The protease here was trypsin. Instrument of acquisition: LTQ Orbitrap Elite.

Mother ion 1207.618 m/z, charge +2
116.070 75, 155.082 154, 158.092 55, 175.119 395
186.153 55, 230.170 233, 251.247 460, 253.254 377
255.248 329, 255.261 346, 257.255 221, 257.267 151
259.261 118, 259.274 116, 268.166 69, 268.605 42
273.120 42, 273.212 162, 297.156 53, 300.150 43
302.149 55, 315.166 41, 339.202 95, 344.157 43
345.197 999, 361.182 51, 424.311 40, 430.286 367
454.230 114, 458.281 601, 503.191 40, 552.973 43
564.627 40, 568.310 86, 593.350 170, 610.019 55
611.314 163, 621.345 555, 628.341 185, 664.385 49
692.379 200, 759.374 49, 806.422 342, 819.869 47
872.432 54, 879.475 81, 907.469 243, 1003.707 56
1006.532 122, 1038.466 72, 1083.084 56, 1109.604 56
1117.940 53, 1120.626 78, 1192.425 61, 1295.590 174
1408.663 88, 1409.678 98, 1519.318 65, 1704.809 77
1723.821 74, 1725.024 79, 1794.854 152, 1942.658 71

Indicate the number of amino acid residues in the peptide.
The peptide is 21 residues long.

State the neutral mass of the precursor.
Taking the proton mass 1.00728 off the m/z and then multiplying by 2 gives 2413.221 Da.

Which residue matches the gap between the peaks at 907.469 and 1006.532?
A difference of 99.063 is observed; it matches valine (V), residue mass 99.068.

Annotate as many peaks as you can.
175.119: y1 | 361.182: y3 | 628.341: y6 | 1295.590: y13 | 1408.663: y14 | 345.197: b1 | 458.281: b2 | 621.345: b3 | 692.379: b4 | 806.422: b5 | 907.469: b6 | 1006.532: b7 | 158.092: y1-NH3 | 273.120: y2-NH3 | 344.157: y3-NH3 | 611.314: y6-NH3 | 1704.809: y17-H2O | 430.286: a2 | 593.350: a3 | 664.385: a4 | 879.475: a6 | 155.082: int PG | 268.166: int PGI | 297.156: int NTV-H2O | 302.149: int FPG | 315.166: int NTV | 339.202: int PGIA | 454.230: int PGIAD | 230.170: cleaved tag | 1409.678: y14 isotope

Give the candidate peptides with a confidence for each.
[TMT6plex]-DLYANTVLSGGSTMFPGIADR, 99%

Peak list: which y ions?
y1, y3, y6, y13 and y14.

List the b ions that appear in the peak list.
b1, b2, b3, b4, b5, b6 and b7.

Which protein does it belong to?
Actin beta/gamma 1 (MGAL_10B040641, A0A8B6D6Y2), residues 293 to 313 (other genes whose proteins hold it: 2).